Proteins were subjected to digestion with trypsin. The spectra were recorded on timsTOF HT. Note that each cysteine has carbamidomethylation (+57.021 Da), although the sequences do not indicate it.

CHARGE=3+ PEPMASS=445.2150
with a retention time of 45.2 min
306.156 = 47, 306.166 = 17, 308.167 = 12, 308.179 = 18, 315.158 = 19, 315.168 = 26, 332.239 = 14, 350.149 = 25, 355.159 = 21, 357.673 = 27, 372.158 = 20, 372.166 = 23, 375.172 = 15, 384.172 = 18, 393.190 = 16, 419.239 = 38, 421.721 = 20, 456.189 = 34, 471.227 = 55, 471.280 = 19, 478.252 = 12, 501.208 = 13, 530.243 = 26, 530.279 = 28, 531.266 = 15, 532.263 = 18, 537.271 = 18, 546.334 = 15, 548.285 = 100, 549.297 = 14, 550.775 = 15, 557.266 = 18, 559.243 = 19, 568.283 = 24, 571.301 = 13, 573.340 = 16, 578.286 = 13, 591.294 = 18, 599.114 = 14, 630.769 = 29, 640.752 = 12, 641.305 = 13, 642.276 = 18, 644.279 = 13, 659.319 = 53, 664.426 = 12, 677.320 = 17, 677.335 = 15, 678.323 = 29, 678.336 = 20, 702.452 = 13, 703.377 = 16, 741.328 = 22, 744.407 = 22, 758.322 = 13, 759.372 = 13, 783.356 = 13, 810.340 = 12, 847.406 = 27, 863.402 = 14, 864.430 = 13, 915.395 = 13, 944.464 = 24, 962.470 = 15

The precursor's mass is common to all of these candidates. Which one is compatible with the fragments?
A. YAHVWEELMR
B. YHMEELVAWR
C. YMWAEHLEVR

A - YAHVWEELMR. Ion types: b and y; matched: 9 for A, 0 for B and 0 for C.

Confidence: very strong
Ion assignments: 306.156: y_2; 419.239: y_3; 548.285: y_4; 677.335: y_5; 863.402: y_6; 962.470: y_7; 372.166: b_3; 471.227: b_4; 915.395: b_7; 530.279: y_4-H2O; 531.266: y_4-NH3; 659.319: y_5-H2O; 944.464: y_7-H2O